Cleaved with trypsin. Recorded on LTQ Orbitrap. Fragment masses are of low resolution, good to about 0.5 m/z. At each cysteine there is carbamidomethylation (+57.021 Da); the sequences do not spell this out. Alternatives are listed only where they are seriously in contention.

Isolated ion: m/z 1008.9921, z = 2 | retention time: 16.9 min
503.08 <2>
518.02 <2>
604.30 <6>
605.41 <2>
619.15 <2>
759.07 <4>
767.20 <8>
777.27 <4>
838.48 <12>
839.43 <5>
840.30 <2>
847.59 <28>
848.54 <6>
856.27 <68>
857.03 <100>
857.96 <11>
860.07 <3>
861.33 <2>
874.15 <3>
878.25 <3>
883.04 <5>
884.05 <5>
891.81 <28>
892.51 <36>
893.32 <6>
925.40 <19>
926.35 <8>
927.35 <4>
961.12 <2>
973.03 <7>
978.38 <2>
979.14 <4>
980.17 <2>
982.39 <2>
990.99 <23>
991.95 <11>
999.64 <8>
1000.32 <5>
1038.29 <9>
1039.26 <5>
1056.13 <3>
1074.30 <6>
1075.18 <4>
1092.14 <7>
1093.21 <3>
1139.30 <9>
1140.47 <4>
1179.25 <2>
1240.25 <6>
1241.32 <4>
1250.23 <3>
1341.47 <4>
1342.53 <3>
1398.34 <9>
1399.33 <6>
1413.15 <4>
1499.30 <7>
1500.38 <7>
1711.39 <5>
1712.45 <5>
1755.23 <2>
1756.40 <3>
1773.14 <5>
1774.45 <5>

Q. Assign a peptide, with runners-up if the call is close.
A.
1. YAAPDTGTTTLSAYTSTAPK (prob. 0.99)

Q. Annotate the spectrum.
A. 503.08 [y5], 518.02 [b5], 619.15 [b6], 759.07 [b8-H2O], 767.20 [y7], 777.27 [b8], 838.48 [y8], 839.43 [y8 13C], 847.59 [y17-H2O 2+ or y17-NH3 2+], 856.27 [y17 2+], 860.07 [b9-H2O], 878.25 [b9], 891.81 [y18 2+], 925.40 [y9], 926.35 [y9 13C], 961.12 [b10-H2O], 979.14 [b10], 980.17 [b10 13C], 999.64 [precursor-H2O 2+], 1038.29 [y10], 1039.26 [y10 13C], 1074.30 [b11-H2O], 1075.18 [b11-H2O 13C], 1092.14 [b11], 1093.21 [b11 13C], 1139.30 [y11], 1140.47 [y11 13C], 1179.25 [b12], 1240.25 [y12], 1241.32 [y12 13C], 1250.23 [b13], 1341.47 [y13], 1342.53 [y13 13C], 1398.34 [y14], 1399.33 [y14 13C]

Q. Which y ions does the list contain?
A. y5, y7, y8, y9, y10, y11, y12, y13, y14, y17 and y18.

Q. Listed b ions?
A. b5, b6, b8, b9, b10, b11, b12 and b13.

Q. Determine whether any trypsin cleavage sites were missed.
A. None present.